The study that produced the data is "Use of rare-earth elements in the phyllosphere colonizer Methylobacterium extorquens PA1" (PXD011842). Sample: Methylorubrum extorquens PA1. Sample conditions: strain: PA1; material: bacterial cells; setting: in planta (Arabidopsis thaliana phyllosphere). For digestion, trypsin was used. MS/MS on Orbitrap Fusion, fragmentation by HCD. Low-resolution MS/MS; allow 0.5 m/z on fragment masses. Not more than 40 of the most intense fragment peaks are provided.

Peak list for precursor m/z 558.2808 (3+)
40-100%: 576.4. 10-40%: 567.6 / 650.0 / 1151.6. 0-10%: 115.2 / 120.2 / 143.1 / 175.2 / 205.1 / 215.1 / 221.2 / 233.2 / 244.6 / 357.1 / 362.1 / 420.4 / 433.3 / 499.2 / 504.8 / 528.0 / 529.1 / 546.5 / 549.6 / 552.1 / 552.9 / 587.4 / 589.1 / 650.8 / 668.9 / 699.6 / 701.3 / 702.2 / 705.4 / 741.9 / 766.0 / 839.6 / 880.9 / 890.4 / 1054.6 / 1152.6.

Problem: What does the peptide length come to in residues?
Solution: Number of residues: 15.

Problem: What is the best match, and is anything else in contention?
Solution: AAMTFPGGTHDLWIR
Match confidence: 0.99
Alternatives: none found

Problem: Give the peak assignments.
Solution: {"115.2": "a2", "120.2": "immonium F", "143.1": "b2", "175.2": "y1", "357.1": "b4-H2O", "420.4": "y6++", "499.2": "y8++", "528.0": "y9++", "567.6": "y10-H2O++", "576.4": "y10++", "587.4": "y4", "650.0": "y11++", "702.2": "y5", "766.0": "y13++", "839.6": "y6", "1054.6": "y9", "1151.6": "y10", "1152.6": "y10 isotope"}

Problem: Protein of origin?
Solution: Bicarbonate-binding protein (BK022_01330, A0A1S1PAA2), residues 175 to 189; number of other genes with the same peptide: 2.